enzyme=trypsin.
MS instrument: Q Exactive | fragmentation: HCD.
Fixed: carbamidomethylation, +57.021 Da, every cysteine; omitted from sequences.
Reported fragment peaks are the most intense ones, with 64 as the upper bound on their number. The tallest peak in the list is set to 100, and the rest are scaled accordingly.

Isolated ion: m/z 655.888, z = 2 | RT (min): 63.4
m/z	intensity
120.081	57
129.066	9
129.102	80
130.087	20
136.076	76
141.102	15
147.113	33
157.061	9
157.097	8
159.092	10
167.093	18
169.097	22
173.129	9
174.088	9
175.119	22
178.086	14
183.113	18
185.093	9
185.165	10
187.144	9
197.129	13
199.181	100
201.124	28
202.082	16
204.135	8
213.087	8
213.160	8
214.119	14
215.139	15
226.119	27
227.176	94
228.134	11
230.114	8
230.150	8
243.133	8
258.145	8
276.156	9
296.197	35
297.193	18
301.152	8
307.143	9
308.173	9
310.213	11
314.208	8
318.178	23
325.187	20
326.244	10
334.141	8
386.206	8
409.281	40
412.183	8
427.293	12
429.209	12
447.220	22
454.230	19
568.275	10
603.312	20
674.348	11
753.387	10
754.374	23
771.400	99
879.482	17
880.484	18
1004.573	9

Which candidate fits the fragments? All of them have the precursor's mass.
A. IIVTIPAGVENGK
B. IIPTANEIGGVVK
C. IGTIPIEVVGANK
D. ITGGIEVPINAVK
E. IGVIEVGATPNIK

A: IIVTIPAGVENGK.

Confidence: 0.99
Peak identities: 199.181 is a2 | 771.400 is y8 | 227.176 is b2 | 129.102 is y1-H2O | 409.281 is b4-H2O | 296.197 is IVT-H2O internal | 147.113 is y1 | 201.124 is VT internal | 226.119 is PAG internal | 318.178 is y3 | 754.374 is y8-NH3 | 169.097 is PA internal | 447.220 is y4 | 603.312 is y6 | 325.187 is PAGV internal | 130.087 is y1-NH3 | 454.230 is PAGVE internal | 183.113 is VT-H2O internal | 141.102 is PA-CO internal | 215.139 is TI internal | 197.129 is TI-H2O internal | 427.293 is b4 | 429.209 is y4-H2O | 228.134 is AGV internal | 674.348 is y7 | 185.165 is IV-CO internal | 753.387 is y8-H2O | 326.244 is b3 | 568.275 is PAGVEN internal | 173.129 is VT-CO internal | 187.144 is TI-CO internal | 129.066 is AG internal | 204.135 is y2 | 386.206 is y8 2+ | 157.097 is GV internal | 314.208 is IVT internal | 213.160 is IV internal | 301.152 is y3-NH3